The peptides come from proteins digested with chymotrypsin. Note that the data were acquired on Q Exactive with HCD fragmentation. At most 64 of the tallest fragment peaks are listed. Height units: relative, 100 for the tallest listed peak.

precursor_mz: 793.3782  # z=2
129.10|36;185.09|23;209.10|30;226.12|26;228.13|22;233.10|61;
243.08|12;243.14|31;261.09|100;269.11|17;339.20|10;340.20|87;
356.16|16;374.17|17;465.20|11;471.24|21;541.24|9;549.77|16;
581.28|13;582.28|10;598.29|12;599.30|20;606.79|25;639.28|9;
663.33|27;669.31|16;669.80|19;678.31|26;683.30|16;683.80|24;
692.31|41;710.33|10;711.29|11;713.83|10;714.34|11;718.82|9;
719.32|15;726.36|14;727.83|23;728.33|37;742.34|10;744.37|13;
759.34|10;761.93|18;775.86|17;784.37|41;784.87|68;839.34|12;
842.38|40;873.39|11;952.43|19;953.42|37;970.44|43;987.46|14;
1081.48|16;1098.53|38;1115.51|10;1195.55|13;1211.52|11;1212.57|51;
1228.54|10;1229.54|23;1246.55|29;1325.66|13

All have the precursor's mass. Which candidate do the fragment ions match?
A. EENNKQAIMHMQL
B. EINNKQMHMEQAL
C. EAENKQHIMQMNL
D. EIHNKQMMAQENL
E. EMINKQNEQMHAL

Option E. Tally of matched b and y ions: 3 for A, 4 for B, 1 for C, 1 for D and 20 for E.

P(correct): 99%
Assigned peaks:
261.09  b2
340.20  y3
784.87  p-NH3++
233.10  a2
1212.57  y10
970.44  y8
692.31  b11++
784.37  p-H2O++
842.38  y7
1098.53  y9
728.33  y6
953.42  y8-NH3
243.14  internal NK
209.10  internal HA
1246.55  b10
663.33  y11++
606.79  y10++
683.80  b11-NH3++
727.83  b12++
1229.54  b10-NH3
228.13  internal IN
471.24  y4
599.30  y5
952.43  y8-H2O
374.17  b3
269.11  internal MH
356.16  b3-H2O
683.30  b11-H2O++
549.77  y9++
719.32  b12-NH3++
726.36  b6-H2O
987.46  b8
1195.55  y10-NH3
744.37  b6
1325.66  y11
243.08  b2-H2O
710.33  y6-H2O
1228.54  b10-H2O
1115.51  b9
582.28  y5-NH3
718.82  b12-H2O++